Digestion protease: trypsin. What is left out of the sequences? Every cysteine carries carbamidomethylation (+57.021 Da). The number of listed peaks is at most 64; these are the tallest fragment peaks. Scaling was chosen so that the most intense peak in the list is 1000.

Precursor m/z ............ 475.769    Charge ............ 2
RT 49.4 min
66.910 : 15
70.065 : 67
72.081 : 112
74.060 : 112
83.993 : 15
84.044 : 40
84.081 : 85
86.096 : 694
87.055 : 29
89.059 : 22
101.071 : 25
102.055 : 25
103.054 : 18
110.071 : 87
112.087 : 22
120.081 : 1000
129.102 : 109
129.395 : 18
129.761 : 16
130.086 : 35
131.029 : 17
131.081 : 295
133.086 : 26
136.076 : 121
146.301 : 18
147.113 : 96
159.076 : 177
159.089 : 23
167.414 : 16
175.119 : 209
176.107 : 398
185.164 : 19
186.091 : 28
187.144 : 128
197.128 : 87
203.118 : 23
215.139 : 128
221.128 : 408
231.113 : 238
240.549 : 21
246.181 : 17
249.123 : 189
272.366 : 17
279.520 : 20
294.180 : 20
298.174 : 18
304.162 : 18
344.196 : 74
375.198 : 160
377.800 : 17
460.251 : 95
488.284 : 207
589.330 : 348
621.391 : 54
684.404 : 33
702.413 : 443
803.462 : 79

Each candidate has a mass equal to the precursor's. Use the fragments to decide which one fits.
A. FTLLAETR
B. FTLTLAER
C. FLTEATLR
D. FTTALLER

FTLTLAER, listed as B. b and y ions matched in the spectrum: 5 for A, 8 for B, 3 for C and 5 for D.

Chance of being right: 99%
Annotated peaks: 74.060 (immonium T) | 84.044 (immonium E-H2O) | 86.096 (immonium L/I) | 102.055 (immonium E) | 112.087 (immonium R-NH3) | 120.081 (immonium F) | 175.119 (y(1)) | 187.144 (internal-TL-CO) | 197.128 (internal-TL-H2O) | 215.139 (internal-TL) | 221.128 (a(2)) | 231.113 (b(2)-H2O) | 249.123 (b(2)) | 304.162 (y(2)) | 344.196 (b(3)-H2O) | 375.198 (y(3)) | 488.284 (y(4)) | 589.330 (y(5)) | 684.404 (y(6)-H2O) | 702.413 (y(6)) | 803.462 (y(7))